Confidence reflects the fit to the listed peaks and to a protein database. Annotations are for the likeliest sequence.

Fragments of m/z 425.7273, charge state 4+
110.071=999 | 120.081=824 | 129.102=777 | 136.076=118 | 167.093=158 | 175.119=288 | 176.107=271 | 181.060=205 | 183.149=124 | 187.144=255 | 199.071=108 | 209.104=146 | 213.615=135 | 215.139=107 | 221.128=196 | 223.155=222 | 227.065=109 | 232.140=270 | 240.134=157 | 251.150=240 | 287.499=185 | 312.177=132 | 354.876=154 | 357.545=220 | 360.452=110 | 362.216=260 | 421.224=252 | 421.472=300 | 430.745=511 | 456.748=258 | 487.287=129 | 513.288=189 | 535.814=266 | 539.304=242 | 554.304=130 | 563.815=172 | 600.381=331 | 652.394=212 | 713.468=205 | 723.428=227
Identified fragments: 110.071 is imm. H, 175.119 is y1, 209.104 is internal HA, 213.615 is y3^2, 223.155 is internal LH-CO, 227.065 is b2-NH3, 232.140 is y2, 251.150 is internal LH, 287.499 is y7^3, 357.545 is y9^3, 362.216 is y6^2, 421.224 is parent-H2O^4, 421.472 is parent-NH3^4, 430.745 is y7^2, 487.287 is y8^2, 535.814 is y9^2, 539.304 is y4, 652.394 is y5, 723.428 is y6
Hits:
1) QDEEKPLHALLH(cam)GR 0.90
Modified residues: carbamidomethylation on H12; Precursor mass error: -0.0 ppm; Share of listed intensity explained: 51%; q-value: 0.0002; Protein: Insulin-like growth factor-binding protein 5 (IGFBP5, P24593); Residues: 84-97; Organism: Homo sapiens; Precursor neutral mass: 1698.880 Da

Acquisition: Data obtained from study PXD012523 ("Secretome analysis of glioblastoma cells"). Origin (species): Homo sapiens. The study asks which proteins glioblastoma cells secrete under hypoxia in a PERK-dependent way. Conditioned serum-free media from LN308 cells were collected after 72 h under hypoxia or normoxia, with or without the PERK inhibitor GSK2606414, and analysed by label-free shotgun proteomics. Sample conditions: strain: LN308 glioblastoma cell line; material: conditioned medium (secretome); medium: serum-free DMEM; extract: ethanol-precipitated proteins, tryptic digest. The proteins underwent trypsin digestion. Instrument = Q Exactive; fragmentation = HCD.